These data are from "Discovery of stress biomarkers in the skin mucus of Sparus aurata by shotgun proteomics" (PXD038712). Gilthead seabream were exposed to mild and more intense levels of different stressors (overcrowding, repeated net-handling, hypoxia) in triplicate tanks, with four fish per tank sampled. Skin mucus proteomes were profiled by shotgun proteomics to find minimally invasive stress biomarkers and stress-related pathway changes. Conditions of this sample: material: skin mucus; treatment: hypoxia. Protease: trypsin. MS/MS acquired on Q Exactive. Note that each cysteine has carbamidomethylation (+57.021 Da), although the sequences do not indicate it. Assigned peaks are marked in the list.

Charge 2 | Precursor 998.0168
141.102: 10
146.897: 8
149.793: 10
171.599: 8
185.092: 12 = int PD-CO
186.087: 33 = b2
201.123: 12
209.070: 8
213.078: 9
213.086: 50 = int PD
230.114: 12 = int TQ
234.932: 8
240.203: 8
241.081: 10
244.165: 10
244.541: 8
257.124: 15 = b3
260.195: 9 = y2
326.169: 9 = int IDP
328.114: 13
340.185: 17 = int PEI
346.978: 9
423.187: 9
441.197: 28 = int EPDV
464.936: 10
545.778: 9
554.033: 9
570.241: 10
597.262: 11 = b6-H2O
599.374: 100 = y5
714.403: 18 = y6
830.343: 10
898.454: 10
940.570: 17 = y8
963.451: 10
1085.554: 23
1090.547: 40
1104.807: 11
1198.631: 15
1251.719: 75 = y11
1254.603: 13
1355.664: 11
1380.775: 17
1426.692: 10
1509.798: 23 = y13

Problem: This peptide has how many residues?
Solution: 18 amino acid residues.

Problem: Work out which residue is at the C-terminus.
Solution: K = lysine.

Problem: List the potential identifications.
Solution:
#1 GQATQEEPDVIIDPEILK (0.99)